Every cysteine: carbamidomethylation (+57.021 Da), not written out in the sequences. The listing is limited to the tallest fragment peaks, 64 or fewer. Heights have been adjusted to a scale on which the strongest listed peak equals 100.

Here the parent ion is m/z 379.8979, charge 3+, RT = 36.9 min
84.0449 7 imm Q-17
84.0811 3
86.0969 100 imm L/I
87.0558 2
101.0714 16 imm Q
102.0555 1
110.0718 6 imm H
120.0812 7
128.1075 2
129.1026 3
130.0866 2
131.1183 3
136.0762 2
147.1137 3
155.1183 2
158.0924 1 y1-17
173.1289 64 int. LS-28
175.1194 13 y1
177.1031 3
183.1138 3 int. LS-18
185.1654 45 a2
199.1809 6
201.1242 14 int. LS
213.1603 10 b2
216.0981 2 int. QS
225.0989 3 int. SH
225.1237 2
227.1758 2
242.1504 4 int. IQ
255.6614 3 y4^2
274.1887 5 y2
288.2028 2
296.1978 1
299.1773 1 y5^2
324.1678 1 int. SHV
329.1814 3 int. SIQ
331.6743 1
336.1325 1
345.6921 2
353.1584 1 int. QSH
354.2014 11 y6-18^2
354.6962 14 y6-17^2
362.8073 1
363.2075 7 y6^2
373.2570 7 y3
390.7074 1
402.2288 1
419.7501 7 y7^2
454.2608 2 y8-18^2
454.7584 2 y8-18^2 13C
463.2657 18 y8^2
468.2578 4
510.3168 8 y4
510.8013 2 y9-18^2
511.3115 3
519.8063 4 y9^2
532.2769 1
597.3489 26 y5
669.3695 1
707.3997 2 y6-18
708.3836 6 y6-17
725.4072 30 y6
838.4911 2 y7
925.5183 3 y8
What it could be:
* VLSIQSHVVR - 99%
Monoisotopic mass: 1136.6666 Da; Precursor error: +4.6 ppm; Bond coverage: 9 of 9; Species: Mus musculus; Precursor neutral mass: 1136.672 Da

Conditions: The sample originates from Mus musculus. The sample: material: brain tryptic digest; dose: 100 ng peptide injected. The proteins had been digested by trypsin. MS instrument: Q Exactive | fragmentation: HCD.